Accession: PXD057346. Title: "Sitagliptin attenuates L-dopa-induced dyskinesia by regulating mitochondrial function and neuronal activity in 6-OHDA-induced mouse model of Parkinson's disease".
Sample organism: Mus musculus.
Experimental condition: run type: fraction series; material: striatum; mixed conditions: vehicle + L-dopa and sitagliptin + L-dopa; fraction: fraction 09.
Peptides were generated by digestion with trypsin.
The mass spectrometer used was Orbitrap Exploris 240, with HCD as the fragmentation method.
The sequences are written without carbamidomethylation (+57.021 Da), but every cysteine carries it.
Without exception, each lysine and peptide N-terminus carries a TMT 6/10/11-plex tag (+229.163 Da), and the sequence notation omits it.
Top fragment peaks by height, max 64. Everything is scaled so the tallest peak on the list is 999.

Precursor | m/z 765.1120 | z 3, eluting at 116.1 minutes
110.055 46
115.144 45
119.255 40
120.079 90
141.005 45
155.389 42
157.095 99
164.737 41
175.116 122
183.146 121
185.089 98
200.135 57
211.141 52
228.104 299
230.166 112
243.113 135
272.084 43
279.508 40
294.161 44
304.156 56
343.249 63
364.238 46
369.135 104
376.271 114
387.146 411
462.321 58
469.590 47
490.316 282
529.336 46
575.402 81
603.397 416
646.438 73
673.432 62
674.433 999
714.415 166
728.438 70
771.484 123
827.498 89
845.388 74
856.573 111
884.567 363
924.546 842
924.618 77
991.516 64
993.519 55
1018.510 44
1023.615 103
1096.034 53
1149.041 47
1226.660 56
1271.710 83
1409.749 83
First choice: LFLAPLPSSDVPLGQQLLR (very high)
Elemental formula: C104[13C]4H178N25[15N]O28
Calculated monoisotopic mass: 2292.3408 Da
Precursor error: -11.6 ppm
Share of listed intensity explained: 72%
Protein match: Arf-GAP with GTPase, ANK repeat and PH domain-containing protein 3 (Agap3, Q8VHH5)
Position in protein: 772-790
Species: Mus musculus
Precursor neutral mass: 2292.314 Da
Fragment ions:
m/z 175.12: y1
m/z 529.34: y4
m/z 714.42: y6
m/z 827.50: y7
m/z 924.55: y8
m/z 1023.62: y9
m/z 1409.75: y13
m/z 343.25: b1
m/z 490.32: b2
m/z 603.40: b3
m/z 674.43: b4
m/z 771.48: b5
m/z 884.57: b6
m/z 462.32: a2
m/z 575.40: a3
m/z 646.44: a4
m/z 856.57: a6
m/z 157.10: internal PS-CO
m/z 183.15: internal PL-CO
m/z 185.09: internal PS
m/z 211.14: internal PL
m/z 387.15: internal PSSD
m/z 120.08: immonium F
m/z 230.17: tag ion